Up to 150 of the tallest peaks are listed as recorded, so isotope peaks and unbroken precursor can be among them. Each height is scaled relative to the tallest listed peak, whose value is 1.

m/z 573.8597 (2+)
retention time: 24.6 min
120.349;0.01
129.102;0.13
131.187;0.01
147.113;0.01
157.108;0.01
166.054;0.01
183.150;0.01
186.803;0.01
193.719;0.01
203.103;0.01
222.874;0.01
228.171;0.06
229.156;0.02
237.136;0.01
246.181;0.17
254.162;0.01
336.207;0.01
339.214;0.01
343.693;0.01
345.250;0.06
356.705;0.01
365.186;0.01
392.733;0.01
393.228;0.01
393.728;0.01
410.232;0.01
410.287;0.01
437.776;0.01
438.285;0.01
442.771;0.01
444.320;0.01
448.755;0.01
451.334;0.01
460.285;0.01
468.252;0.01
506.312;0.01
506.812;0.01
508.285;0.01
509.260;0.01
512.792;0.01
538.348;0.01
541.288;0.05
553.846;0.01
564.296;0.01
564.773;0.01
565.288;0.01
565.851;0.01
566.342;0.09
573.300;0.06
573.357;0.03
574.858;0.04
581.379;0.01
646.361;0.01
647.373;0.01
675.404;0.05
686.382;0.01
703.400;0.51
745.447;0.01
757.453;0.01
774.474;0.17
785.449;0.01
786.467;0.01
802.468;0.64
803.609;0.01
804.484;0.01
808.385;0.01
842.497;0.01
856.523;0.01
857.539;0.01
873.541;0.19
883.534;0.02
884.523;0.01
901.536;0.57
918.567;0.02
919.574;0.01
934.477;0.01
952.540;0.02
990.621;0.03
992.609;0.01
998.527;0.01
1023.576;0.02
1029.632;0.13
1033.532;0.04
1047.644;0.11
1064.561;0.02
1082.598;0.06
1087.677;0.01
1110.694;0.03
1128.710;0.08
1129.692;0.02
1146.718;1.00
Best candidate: RPALQHVVKV - 99%
Molecular formula: C52H91N17O12
Monoisotopic mass: 1145.7033 Da
Bond coverage: 7 of 9
Protein's organism: Homo sapiens
Precursor neutral mass: 1145.705 Da
Fragment assignments: y2 at 246.18; y3 at 345.25; y4 at 444.32; y5 at 581.38; b2 at 254.16; b4 at 438.29; b5 at 566.34; b6 at 703.40; b7 at 802.47; b8 at 901.54; b9 at 1029.63; y2-H2O at 228.17; y2-NH3 at 229.16; b2-NH3 at 237.14; b6-NH3^2 at 343.69; b7-NH3 at 785.45; b7-H2O^2 at 392.73; b7-NH3^2 at 393.23; b8-H2O at 883.53; b9-H2O^2 at 506.31; a4 at 410.29; a5 at 538.35; a6 at 675.40; a7 at 774.47; a8 at 873.54; parent at 1146.72; b7-NH3^2 iso1 at 393.73

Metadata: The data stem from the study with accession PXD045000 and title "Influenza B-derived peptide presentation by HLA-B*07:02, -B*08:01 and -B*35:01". Sample source (organism): Homo sapiens. Sample conditions: strain: C1R.B*07:02; material: B-lymphoblastoid cells; genotype: transfected with HLA-B*07:02; treatment: uninfected; extract: HLA class I peptides immunopurified with W6/32 antibody; fraction: pool 4. Note that the peptides were measured with no protease digestion. Spectrometer: Q Exactive.